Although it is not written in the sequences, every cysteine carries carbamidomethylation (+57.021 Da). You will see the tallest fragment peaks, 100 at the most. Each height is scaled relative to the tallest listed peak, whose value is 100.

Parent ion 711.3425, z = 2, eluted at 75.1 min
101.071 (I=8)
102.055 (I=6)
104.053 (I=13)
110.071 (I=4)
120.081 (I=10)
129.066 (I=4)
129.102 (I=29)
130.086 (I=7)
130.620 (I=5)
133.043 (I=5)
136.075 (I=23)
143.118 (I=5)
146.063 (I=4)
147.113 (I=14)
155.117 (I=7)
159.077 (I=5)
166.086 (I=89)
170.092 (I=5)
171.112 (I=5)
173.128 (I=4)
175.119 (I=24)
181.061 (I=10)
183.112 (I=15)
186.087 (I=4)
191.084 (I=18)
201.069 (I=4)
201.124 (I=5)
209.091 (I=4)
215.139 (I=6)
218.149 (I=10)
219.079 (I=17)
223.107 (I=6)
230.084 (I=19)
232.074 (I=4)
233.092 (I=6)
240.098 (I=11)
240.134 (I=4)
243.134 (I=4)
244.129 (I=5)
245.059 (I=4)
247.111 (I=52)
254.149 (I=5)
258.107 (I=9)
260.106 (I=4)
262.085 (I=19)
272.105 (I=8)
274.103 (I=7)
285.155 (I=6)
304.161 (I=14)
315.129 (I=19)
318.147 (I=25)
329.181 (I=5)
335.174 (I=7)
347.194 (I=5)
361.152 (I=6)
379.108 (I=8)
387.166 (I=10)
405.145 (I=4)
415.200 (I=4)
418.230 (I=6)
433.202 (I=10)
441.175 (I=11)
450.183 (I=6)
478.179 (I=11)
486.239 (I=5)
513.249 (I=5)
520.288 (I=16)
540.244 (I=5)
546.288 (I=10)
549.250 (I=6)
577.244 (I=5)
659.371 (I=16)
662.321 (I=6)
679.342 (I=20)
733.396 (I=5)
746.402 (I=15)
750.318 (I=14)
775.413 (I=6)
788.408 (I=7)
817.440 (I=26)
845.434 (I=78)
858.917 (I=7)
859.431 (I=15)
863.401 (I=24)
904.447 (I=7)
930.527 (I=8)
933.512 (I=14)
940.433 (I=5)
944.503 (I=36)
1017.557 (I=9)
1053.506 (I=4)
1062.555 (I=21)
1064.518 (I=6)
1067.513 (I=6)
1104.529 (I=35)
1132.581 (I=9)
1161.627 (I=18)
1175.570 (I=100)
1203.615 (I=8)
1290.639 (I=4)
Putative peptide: VM[Oxidation]ACVGELLEER
Match probability: 99%
Theoretical neutral mass: 1420.6690 Da
Explained intensity: 40%
Marked peaks: immonium E (102.055) | immonium M (104.053) | immonium C(cam) (133.043) | y1 (175.119) | b2-CH4SO (183.112) | b2 (247.111) | b3-CH4SO (254.149) | y2 (304.161) | b3 (318.147) | internal M[Oxidation]AC (379.108) | y3 (433.202) | a4 (450.183) | b4 (478.179) | b5-CH4SO (513.249) | y4 (546.288) | a5 (549.250) | b5 (577.244) | y5 (659.371) | p-CH4SO(2+) (679.342) | y6 (788.408) | y7 (845.434) | y8 (944.503) | y9 (1104.529) | y10 (1175.570)
Probable co-eluting peptide: NM[Oxidation]VESLNVPTFR (2+, m/z 711.86): b2 (262.085) | b3 (361.152) | y4 (520.288) | y6 (733.396) | y8 (933.512) | y9 (1062.555) | y10 (1161.627)

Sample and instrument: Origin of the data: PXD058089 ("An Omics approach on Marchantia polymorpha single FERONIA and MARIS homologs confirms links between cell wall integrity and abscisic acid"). Sampled organism(s): Marchantia polymorpha. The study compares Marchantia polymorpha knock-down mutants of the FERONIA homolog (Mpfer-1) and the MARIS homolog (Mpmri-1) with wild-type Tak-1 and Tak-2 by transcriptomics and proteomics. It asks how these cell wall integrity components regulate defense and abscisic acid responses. Experimental condition: run type: fraction series; material: thallus with rhizoids; pooled conditions: Tak-1, Tak-2, Mpfer-1, Mpmri-1; extract: strong cation exchange fractionation; fraction: SCX fraction 6. Enzymatic digestion was performed using trypsin. Spectra from Q Exactive Plus, fragmentation method HCD.